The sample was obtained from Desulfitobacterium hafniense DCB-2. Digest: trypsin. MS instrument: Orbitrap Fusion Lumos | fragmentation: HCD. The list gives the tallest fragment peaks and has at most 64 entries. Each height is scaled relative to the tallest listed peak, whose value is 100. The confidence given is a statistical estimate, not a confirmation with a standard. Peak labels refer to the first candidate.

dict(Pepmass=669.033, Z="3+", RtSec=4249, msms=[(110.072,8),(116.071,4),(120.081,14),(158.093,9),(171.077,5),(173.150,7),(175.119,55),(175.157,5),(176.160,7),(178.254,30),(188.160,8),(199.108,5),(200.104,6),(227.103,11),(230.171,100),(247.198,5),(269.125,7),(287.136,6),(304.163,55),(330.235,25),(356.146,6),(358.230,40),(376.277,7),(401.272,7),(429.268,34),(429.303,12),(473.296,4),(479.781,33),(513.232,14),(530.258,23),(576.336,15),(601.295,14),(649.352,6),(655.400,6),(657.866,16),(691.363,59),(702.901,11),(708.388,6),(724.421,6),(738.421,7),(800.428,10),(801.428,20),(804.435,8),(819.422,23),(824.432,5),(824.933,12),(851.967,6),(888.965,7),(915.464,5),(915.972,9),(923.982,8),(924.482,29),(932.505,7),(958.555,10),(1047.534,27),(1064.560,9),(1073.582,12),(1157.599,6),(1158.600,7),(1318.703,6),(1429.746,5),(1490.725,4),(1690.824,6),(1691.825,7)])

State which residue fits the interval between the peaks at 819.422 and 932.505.
The spacing comes out at 113.083. That corresponds to leucine or isoleucine (L/I), residue mass 113.084.

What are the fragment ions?
y1 +R 175.119 | y2 +E 304.163 | y4 +PE 530.258 | y5 +A 601.295 | y6 +K[TMT6plex] 958.555 | y6^2+ 479.781 | y7 +D 1073.582 | y9^2+ +QI 657.866 | y10 +D 1429.746 | y12^2+ +AF 824.432 | b1 +[TMT6plex]-Q 358.230 | b2 +A 429.268 | b3 +F 576.336 | b4 +D 691.363 | b5 +Q 819.422 | b6 +I 932.505 | b7 +D 1047.534 | b8^2+ +K[TMT6plex] 702.901 | b9^2+ +A 738.421 | y1-NH3 158.093 | y2-NH3 287.136 | y4-NH3 513.232 | y9-NH3^2+ 649.352 | a1 330.235 | a2 401.272 | internal PE-CO 199.108 | internal PE 227.103 | internal PEE 356.146 | internal K[TMT6plex]A 429.303 | internal DK[TMT6plex] 473.296 | internal K[TMT6plex]APE 655.400 | imm F 120.081 | intact tag 230.171

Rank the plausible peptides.
- [TMT6plex]-QAFDQIDK[TMT6plex]APEER - 99%